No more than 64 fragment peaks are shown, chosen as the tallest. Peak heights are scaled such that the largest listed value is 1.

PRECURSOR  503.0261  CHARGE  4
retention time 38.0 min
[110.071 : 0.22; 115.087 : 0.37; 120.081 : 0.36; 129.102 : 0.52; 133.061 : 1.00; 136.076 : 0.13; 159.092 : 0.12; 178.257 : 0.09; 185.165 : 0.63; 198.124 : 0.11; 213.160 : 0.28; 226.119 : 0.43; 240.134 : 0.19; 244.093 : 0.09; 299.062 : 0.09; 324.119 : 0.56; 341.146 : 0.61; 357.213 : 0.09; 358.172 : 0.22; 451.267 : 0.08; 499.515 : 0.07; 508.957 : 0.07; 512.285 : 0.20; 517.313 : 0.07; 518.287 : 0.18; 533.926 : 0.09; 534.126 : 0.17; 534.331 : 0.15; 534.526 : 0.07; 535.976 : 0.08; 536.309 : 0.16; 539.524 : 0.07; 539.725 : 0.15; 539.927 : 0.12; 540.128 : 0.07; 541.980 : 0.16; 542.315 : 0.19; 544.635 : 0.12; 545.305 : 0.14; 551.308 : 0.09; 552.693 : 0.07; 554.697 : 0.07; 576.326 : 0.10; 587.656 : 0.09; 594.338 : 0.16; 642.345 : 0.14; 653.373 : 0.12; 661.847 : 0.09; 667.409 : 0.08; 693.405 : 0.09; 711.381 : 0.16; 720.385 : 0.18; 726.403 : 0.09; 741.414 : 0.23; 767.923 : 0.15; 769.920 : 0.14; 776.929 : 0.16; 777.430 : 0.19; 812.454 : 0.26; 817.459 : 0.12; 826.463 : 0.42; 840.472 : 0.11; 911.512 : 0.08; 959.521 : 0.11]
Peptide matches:
1) LVEKGDVAFVKHQTVPQN (very high, 99%)
Modifications: none
Mass error: +0.6 ppm
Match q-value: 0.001
Source protein: Serotransferrin (TF, P02787)
Residues: 543-560
Order taken from the database: L1-V2, E3-D6, V10-Q13, P16-Q17
Ions assigned: 133.06 (y1 +N), 358.17 (y3 +PQ), 213.16 (b2 +LV), 642.35 (b6), 741.41 (b7 +V), 812.45 (b8 +A), 959.52 (b9 +F), 726.40 (b13++), 776.93 (b14++ +T), 518.29 (b14+++), 826.46 (b15++ +V), 551.31 (b15+++), 244.09 (y2-NH3), 341.15 (y3-NH3), 653.37 (b12-H2O++), 767.92 (b14-H2O++), 817.46 (b15-H2O++), 185.17 (a2), 198.12 (internal-PQ-CO), 226.12 (internal-PQ), 357.21 (internal-VEK), 110.07 (immonium H), 120.08 (immonium F), 777.43 (b14++ 13C)

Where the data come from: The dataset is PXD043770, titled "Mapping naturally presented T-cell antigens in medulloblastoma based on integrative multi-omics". In terms of species, the sample is from Homo sapiens. Enzyme field: none; sample not digested. MS instrument: Orbitrap Fusion Lumos | fragmentation: HCD.